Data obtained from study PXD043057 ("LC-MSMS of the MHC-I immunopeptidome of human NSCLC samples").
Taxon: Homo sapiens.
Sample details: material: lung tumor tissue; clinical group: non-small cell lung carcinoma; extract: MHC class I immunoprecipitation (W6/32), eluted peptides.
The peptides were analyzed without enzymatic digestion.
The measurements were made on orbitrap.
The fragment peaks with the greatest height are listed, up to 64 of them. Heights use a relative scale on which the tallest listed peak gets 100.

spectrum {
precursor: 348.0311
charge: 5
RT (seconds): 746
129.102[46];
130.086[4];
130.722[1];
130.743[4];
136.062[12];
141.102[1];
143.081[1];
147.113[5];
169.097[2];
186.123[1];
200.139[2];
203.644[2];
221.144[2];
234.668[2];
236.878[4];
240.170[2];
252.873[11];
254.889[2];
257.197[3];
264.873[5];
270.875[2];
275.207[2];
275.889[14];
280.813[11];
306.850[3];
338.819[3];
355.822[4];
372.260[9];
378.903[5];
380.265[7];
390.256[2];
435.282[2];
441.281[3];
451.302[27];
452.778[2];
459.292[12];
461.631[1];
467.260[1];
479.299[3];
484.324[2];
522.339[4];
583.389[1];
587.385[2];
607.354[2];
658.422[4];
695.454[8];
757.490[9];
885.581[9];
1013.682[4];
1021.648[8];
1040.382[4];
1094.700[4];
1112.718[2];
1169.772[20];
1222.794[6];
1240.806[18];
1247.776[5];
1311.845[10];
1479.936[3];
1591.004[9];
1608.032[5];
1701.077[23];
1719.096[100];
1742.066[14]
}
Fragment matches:
  147.113 y1 +K
  275.207 y2 +K
  372.260 y3 +P
  459.292 y4 +S
  587.385 y5 +K
  658.422 y6 +A
  757.490 y7 +V
  885.581 y8 +K
  1013.682 y9 +K
  1169.772 y11 +GV
  1240.806 y12 +A
  1311.845 y13 +A
  461.631 y14³⁺ +A
  1479.936 y15 +P
  1608.032 y16 +K
  257.197 b2 +KK
  129.102 b2²⁺
  130.086 y1-NH3
  441.281 y4-H2O
  221.144 y4-H2O²⁺
  1222.794 y12-H2O
  1591.004 y16-NH3
  240.170 b2-NH3
  479.299 b5-NH3
  607.354 b7-NH3
  467.260 internal-PAAAGV
Peptide matches:
1) KKPAAAGVKKVAKSPKK | firm
Formula: C79H146N24O19
Error: -0.3 ppm
Cleavages seen: 15 of 16
From protein: Histone H1.5 (H1-5, P16401)
Residues: 160-176
Protein's organism: Homo sapiens
Observed mass: 1735.119 Da